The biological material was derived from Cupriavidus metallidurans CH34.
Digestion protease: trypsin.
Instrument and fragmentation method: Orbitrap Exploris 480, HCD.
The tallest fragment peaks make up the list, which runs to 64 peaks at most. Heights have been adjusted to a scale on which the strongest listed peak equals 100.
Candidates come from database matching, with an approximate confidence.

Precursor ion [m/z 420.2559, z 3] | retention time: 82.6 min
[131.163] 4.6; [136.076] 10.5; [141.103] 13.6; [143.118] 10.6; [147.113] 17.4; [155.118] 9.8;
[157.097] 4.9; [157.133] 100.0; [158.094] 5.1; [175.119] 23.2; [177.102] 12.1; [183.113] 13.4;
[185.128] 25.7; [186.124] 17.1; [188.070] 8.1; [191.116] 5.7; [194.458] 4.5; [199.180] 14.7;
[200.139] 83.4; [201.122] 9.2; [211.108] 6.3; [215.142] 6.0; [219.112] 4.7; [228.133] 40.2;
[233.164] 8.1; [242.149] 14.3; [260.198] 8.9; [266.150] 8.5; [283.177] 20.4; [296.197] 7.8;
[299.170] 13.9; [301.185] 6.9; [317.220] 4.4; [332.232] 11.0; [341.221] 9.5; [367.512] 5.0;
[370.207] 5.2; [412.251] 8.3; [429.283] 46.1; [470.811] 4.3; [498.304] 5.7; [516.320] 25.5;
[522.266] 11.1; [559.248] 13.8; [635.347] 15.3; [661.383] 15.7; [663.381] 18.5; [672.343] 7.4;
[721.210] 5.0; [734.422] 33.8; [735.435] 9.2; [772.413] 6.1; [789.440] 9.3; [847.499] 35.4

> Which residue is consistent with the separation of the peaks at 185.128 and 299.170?
Gap: 114.042 | Match: asparagine (N) | Residue mass: 114.043

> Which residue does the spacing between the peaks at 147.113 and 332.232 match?
The spacing of 185.119 matches lysine (K) with carbamidomethylation, whose residue mass is 185.116.

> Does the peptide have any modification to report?
The answer is yes: carbamidomethylation on K10.

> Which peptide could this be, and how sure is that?
ALNILAFSPK(+57.02)K (85%)

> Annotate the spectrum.
y1 = 147.113, y2 = 332.232, y3 = 429.283, y3++ = 215.142, y4 = 516.320, y5 = 663.381, y6 = 734.422, y7 = 847.499, b2 = 185.128, b3 = 299.170, b4 = 412.251, y4-H2O = 498.304, a2 = 157.133, int(AF-CO) = 191.116, int(LN-CO) = 200.139, int(AF) = 219.112, int(LN) = 228.133, int(PK(+57.02)) = 283.177, int(LNI) = 341.221, int(SPK(+57.02)) = 370.207